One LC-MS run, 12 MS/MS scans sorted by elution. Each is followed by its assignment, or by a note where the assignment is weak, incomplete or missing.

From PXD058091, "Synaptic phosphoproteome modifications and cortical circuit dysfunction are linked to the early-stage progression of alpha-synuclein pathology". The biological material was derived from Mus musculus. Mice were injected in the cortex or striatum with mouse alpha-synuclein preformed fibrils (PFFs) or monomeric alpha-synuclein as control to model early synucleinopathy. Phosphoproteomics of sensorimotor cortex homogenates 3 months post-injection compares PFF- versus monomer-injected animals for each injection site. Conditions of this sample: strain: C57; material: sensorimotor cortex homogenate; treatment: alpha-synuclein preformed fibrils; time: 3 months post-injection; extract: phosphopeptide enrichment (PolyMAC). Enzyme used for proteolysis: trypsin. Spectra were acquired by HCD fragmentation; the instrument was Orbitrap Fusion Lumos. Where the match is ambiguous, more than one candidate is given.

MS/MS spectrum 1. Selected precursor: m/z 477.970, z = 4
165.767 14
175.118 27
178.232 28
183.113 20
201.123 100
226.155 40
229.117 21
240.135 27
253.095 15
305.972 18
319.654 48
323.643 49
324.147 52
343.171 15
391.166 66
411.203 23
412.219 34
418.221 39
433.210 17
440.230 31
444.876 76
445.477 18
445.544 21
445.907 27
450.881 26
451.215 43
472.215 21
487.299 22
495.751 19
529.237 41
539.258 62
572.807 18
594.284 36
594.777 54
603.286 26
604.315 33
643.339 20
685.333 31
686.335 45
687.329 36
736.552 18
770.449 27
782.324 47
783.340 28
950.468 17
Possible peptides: no confident match

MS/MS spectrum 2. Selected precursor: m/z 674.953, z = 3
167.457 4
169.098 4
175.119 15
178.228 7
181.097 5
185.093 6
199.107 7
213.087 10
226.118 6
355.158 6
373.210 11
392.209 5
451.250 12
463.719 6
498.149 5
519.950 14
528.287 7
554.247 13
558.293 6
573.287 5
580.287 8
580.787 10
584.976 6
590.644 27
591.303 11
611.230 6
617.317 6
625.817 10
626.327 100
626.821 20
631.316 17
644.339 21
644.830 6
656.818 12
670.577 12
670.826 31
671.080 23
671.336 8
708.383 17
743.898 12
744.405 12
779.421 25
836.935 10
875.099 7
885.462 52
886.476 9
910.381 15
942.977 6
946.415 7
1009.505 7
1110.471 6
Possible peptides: unassigned

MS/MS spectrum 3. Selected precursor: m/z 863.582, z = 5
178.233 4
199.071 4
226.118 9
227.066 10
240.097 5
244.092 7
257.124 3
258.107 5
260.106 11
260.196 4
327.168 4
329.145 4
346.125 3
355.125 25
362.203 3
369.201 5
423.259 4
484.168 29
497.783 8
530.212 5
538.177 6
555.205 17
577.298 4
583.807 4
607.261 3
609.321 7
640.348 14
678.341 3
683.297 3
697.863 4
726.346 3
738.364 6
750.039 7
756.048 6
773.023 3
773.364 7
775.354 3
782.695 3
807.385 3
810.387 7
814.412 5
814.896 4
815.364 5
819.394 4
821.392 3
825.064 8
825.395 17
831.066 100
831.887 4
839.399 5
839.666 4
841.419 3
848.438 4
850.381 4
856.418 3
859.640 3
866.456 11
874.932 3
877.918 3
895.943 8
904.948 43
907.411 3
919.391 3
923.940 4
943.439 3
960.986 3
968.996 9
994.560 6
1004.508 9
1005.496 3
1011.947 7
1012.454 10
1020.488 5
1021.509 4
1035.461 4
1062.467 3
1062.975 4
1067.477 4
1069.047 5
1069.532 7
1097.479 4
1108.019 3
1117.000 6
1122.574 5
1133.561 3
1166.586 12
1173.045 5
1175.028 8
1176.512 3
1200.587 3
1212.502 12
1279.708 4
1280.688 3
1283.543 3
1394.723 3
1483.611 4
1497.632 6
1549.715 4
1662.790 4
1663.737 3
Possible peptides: {"MQVDQEEPHTEEQQQQPQTPAENKAESEEMETSQAGSK": 0.90}
Molecular formula: C173H273N51O74S2 | Calculated mass: 4312.8608 Da | Organism: Mus musculus | Residues the ladder does not order: M1-Q2, V3-Q15, P17-Q18, P20-K24, A25-E26, S27-E28, E29-M30, S33-Q34, A35-K38
Annotation:
260.11  b2
362.20  y4
577.30  y6
678.34  y7
807.39  y8
919.39  b15++
1011.95  y19++
1012.45  y19++ isotope
1062.47  y20++
1062.98  y20++ isotope
1067.48  y10
1175.03  y22++
1283.54  y12
1483.61  y14

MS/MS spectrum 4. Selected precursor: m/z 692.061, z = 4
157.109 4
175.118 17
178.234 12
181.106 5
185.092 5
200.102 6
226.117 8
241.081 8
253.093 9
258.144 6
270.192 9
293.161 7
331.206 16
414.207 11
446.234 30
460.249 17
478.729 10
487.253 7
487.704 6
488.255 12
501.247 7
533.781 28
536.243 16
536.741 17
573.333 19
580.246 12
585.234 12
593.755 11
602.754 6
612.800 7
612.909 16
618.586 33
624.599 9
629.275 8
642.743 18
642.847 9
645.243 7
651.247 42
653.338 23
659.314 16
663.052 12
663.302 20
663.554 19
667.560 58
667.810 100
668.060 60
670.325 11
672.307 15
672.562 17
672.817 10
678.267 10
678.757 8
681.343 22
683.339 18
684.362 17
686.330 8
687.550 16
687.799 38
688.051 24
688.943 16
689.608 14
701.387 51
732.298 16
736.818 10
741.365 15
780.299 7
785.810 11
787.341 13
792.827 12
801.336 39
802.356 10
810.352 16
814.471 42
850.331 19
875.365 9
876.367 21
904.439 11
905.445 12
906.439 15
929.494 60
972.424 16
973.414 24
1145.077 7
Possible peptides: {"RT[+79.9663]GESARSEDDAASGEHDIQIEGVR": 0.40, "RTGESARS[+79.9663]EDDAASGEHDIQIEGVR": 0.30, "RTGES[+79.9663]ARSEDDAASGEHDIQIEGVR": 0.25}
The site of the modification is ambiguous.
Organism: Mus musculus
Annotation for the leading candidate:
157.11  y1-H2O
175.12  y1
253.09  internal HD
331.21  y3
414.21  b8-H3PO4++
460.25  y4
478.73  b9-H3PO4++
533.78  y9++
536.24  b10-H3PO4++
536.74  b10-H3PO4++ isotope
573.33  y5
585.23  b10++
593.76  b11-H3PO4++
612.91  b17+++
629.28  b12-H3PO4++
642.74  b11++
651.25  b18+++
667.56  precursor-H3PO4++++
667.81  precursor-H3PO4++++ isotope
668.06  precursor-H3PO4++++ 2nd isotope
670.33  y12++
678.27  b12++
684.36  y6-NH3
687.55  precursor-H2O++++
687.80  precursor-NH3++++
688.05  precursor-NH3++++ isotope
688.94  b19+++
701.39  y6
736.82  b15-H3PO4++
741.37  y14++
785.81  b15++
801.34  b16-H3PO4++
814.47  y7
850.33  b16++
929.49  y8

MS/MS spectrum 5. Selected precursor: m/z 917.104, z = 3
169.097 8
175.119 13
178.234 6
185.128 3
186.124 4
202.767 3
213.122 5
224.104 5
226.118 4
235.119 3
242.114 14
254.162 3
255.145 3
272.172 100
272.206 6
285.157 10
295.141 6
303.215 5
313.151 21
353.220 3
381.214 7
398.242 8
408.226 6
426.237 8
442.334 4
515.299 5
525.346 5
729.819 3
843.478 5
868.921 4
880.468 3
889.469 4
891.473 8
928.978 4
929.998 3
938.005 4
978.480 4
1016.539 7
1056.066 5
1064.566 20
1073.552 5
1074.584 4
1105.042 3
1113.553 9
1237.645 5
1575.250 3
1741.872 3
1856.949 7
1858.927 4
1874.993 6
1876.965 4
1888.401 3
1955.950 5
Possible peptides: {"SGPALPPEGTLARS[+79.9663]PS[+79.9663]IDSIQKDPR": 0.70, "SGPALPPEGT[+79.9663]LARS[+79.9663]PSIDSIQKDPR": 0.05, "SGPALPPEGT[+79.9663]LARSPS[+79.9663]IDSIQKDPR": 0.05, "something else": 0.20}
The site of the modification is ambiguous.
Organism: Mus musculus
Annotation for the leading candidate:
169.10  internal PA
175.12  y1
185.13  internal AL
224.10  b3-H2O
226.12  internal GPA
242.11  b3
254.16  y2-H2O
255.15  y2-NH3
272.17  y2
285.16  a4
295.14  b4-H2O
313.15  b4
398.24  a5
408.23  b5-H2O
426.24  b5
515.30  y4
843.48  y7
1073.55  b12-H2O
1113.55  y20-H3PO4++
1237.65  y11-H3PO4

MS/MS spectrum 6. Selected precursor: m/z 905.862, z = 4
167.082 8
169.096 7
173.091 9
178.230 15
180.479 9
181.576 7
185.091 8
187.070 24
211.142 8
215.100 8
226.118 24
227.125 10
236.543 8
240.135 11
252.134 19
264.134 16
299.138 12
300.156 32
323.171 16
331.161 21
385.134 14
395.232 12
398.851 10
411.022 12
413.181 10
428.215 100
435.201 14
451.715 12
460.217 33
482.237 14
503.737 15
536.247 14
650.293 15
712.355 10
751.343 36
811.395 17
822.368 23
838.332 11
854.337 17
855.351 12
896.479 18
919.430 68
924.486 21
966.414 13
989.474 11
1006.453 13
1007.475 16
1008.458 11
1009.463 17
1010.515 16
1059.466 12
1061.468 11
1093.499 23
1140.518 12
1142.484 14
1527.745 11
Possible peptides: {"EGILADC[+57.0215]EKETC[+57.0215]S[+79.9663]PVS[+79.9663]EGEEFSSPATNTC[+57.0215]GAK": 0.50, "EGILADC[+57.0215]EKET[+79.9663]C[+57.0215]S[+79.9663]PVSEGEEFSSPATNTC[+57.0215]GAK": 0.35, "EGILADC[+57.0215]EKET[+79.9663]C[+57.0215]SPVS[+79.9663]EGEEFSSPATNTC[+57.0215]GAK": 0.05}
The site of the modification is ambiguous.
Organism: Mus musculus
Annotation for the leading candidate:
187.07  b2
300.16  b3
395.23  b4-H2O
435.20  y4
460.22  y9++
503.74  y10++
536.25  y5
650.29  y6
751.34  y7
822.37  y8
919.43  y9
1006.45  y10
1093.50  y11

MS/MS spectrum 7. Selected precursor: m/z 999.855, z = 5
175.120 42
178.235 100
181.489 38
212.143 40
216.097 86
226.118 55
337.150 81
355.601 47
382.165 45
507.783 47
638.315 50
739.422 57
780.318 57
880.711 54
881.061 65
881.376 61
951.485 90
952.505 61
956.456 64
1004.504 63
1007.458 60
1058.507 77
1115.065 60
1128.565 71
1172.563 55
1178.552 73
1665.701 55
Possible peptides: unassigned

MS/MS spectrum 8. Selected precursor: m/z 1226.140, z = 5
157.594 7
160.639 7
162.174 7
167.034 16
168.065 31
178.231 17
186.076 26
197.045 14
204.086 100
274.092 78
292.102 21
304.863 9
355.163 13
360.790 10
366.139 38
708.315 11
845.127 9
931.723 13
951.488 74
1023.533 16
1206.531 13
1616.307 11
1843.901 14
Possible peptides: none found

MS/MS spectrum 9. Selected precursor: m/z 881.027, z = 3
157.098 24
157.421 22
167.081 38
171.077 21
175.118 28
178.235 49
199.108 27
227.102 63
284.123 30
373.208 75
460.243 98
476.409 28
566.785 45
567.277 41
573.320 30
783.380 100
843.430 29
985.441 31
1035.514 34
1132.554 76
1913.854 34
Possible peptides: {"SSC[+57.0215]SEYS[+79.9663]PSIESDPEGFEISPEK": 0.25, "S[+79.9663]SC[+57.0215]SEYSPSIESDPEGFEISPEK": 0.10, "SSC[+57.0215]SEYSPS[+79.9663]IESDPEGFEISPEK": 0.05, "SSC[+57.0215]S[+79.9663]EYSPSIESDPEGFEISPEK": 0.05, "something else": 0.55}
The site of the modification is ambiguous.
Annotation for the leading candidate:
284.12  internal PEG
373.21  y3
460.24  y4
566.79  y10++
573.32  y5
1035.51  y9
1132.55  y10

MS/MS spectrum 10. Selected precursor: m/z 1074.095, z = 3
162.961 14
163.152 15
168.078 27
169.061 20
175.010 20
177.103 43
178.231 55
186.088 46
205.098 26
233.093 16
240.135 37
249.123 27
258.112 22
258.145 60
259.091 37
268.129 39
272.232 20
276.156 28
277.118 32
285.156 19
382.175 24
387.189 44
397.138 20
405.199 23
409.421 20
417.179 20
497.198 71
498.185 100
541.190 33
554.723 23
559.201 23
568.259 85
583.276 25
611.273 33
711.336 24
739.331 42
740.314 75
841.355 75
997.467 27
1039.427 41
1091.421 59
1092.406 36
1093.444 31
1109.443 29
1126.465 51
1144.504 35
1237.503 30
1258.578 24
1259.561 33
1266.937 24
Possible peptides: no peptide assigned

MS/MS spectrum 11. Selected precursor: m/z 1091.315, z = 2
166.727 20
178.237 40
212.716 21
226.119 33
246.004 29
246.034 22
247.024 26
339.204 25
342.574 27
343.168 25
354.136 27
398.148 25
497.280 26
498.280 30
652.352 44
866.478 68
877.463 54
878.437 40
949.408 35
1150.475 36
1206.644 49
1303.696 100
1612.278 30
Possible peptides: none found

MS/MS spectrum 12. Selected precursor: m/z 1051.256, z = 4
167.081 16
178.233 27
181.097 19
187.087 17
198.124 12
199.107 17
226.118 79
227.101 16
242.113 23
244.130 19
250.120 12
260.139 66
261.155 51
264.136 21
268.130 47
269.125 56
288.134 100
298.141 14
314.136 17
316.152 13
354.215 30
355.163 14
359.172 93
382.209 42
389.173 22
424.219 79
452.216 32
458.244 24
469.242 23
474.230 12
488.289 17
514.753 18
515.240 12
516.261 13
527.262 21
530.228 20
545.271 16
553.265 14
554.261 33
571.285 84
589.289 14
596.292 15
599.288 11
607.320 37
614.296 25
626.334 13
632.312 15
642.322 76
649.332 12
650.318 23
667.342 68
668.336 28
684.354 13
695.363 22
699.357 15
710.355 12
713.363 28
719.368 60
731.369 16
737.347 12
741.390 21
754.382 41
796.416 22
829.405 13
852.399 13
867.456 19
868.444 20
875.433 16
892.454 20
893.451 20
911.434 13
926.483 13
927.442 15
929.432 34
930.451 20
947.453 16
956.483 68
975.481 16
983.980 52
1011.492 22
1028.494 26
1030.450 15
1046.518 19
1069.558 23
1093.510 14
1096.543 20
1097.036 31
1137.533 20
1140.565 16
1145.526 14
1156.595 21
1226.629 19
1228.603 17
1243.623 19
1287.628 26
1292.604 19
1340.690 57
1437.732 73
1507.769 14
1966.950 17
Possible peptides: {"TWAVSSVDTVLSPTSPGNLPQPESFS[+79.9663]PPSSISNIAFYNK": 0.65, "TWAVSSVDTVLSPTSPGNLPQPES[+79.9663]FSPPSSISNIAFYNK": 0.35}
The site of the modification is ambiguous.
Organism: Mus musculus
Annotation for the leading candidate:
181.10  internal PT-H2O
198.12  internal PQ-CO
199.11  internal PT
226.12  internal PQ
227.10  internal PE
242.11  internal SPG
244.13  y2-NH3
260.14  a2
261.16  y2
269.13  internal PGN
288.13  b2
298.14  internal VDT-H2O
314.14  internal PES
316.15  internal VDT
355.16  internal QPE
359.17  b3
382.21  internal PGNL
424.22  y3
452.22  internal PQPE
458.24  b4
527.26  b5-H2O
545.27  b5
554.26  y4-NH3
571.29  y4
607.32  internal PGNLPQ
614.30  b6-H2O
632.31  b6
642.32  y5
710.36  y13-H2O++
713.36  b7-H2O
719.37  y13++
731.37  b7
929.43  b9-H2O
947.45  b9
956.48  y8
983.98  y18-H3PO4++
1028.49  b10-H2O
1046.52  b10
1069.56  y9
1096.54  y20-H3PO4++
1097.04  y20-H3PO4++ isotope
1145.53  y20++
1156.60  y10
1226.63  y11-NH3
1228.60  b12-H2O
1243.62  y11
1340.69  y12
1437.73  y13
1966.95  y18-H3PO4